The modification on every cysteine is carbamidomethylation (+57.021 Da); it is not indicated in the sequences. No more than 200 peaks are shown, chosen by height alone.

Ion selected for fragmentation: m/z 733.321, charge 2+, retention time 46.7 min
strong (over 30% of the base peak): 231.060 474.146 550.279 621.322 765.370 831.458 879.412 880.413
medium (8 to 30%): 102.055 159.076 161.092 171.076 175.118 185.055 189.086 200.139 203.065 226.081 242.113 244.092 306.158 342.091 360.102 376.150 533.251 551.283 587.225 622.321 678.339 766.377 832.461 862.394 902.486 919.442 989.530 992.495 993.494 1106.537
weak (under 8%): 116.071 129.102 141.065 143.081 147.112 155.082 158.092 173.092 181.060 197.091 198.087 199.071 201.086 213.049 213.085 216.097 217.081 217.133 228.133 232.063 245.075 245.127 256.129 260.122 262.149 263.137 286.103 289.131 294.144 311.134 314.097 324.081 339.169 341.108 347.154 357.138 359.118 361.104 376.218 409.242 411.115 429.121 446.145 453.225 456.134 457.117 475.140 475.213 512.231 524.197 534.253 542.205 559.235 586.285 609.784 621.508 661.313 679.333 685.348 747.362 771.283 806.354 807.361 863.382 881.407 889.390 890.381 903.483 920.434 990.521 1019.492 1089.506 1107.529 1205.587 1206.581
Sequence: DDENINSQPFMR (confidence 99%)
Mods: none | Formula: C60H92N18O23S | Theoretical neutral mass: 1464.6303 Da | Share of listed intensity explained: 64% | Backbone bonds with an ion: 10 of 11 | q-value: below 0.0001 | From protein: Ribulose bisphosphate carboxylase large chain (rbcL, G9FID8) | Protein's organism: Phaeocystis antarctica
Assignments: 102.055 Imm-E; 158.092 y1-NH3; 175.118 y1; 198.087 SQ-H2O internal; 200.139 NI-CO internal; 203.065 a2; 213.049 b2-H2O; 216.097 SQ internal; 217.081 DE-CO internal; 217.133 PF-CO internal; 226.081 EN-H2O internal; 228.133 NI internal; 231.060 b2; 232.063 b2 iso1; 244.092 EN internal; 245.075 DE internal; 245.127 PF internal; 289.131 y2-NH3; 306.158 y2; 341.108 DEN-H2O internal; 342.091 b3-H2O; 359.118 DEN internal; 360.102 b3; 361.104 b3 iso1; 453.225 y3; 456.134 b4-H2O; 457.117 b4-NH3; 474.146 b4; 533.251 y4-NH3; 534.253 y4-NH3 iso1; 550.279 y4; 551.283 y4 iso1; 559.235 a5; 587.225 b5; 609.784 y10-NH3(2+); 661.313 y5-NH3; 678.339 y5; 747.362 y6-H2O; 765.370 y6; 766.377 y6 iso1; 771.283 b7-NH3; 879.412 y7; 880.413 y7 iso1; 992.495 y8; 993.494 y8 iso1; 1089.506 y9-NH3; 1106.537 y9

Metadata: This sample is of Phaeocystis antarctica origin. Enzyme: trypsin. What were the spectra measured on? Q Exactive.